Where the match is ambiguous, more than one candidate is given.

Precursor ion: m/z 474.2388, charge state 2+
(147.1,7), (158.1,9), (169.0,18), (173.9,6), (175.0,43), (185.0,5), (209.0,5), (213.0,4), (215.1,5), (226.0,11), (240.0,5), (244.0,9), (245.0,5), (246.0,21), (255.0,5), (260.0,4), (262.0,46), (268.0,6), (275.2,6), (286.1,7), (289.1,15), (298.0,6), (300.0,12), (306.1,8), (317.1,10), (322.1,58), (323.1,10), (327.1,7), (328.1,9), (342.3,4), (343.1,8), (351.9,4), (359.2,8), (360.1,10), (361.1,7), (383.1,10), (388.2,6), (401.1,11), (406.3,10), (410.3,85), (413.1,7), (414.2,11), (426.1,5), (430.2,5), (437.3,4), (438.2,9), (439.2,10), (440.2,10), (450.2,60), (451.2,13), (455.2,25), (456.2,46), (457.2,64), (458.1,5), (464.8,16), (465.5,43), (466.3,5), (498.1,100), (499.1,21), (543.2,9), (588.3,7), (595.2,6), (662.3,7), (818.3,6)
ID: none found
Neutral mass: 946.463 Da

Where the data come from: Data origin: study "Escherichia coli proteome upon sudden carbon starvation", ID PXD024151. The sample was sourced from Escherichia coli. Recorded for this sample: material: cells. The protein sample was treated with trypsin for digestion. Tandem mass spectra were obtained on LTQ Orbitrap Elite by means of CID fragmentation. Low-resolution MS/MS; allow 0.5 m/z on fragment masses.